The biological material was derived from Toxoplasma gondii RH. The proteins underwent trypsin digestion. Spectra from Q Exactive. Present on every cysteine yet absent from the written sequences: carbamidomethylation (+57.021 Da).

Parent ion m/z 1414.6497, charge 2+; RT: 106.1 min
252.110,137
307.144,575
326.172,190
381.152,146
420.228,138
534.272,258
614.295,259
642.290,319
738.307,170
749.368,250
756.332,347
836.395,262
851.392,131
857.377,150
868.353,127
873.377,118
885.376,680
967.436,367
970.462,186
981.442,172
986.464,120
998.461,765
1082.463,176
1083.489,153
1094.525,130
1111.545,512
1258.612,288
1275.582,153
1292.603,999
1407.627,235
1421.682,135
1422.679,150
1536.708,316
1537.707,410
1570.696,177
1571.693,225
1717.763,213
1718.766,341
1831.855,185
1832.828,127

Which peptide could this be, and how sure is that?
FIDEHNELLFYDPLDMSSQNICK
How sure: secure
Alternatives: none close

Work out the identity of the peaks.
y2 at 307.144, y3 at 420.228, y4 at 534.272, y6 at 749.368, y7 at 836.395, y8 at 967.436, y9 at 1082.463, y11 at 1292.603, y12 at 1407.627, y13 at 1570.696, y14 at 1717.763, b5 at 642.290, b6 at 756.332, b7 at 885.376, b8 at 998.461, b9 at 1111.545, b10 at 1258.612, b11 at 1421.682, b12 at 1536.708, y11-NH3 at 1275.582, b7-NH3 at 868.353, b8-NH3 at 981.442, b9-NH3 at 1094.525, a5 at 614.295, a7 at 857.377, a8 at 970.462, internal-HN at 252.110, internal-DPL at 326.172, internal-EHN at 381.152, b11 isotope at 1422.679, b12 isotope at 1537.707, y13 isotope at 1571.693, y14 isotope at 1718.766

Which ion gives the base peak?
Identity of m/z 1292.603: y11 - the last 11 residues (PLDMSSQNICK), charge 1+.

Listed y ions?
y2, y3, y4, y6, y7, y8, y9, y11, y12, y13 and y14.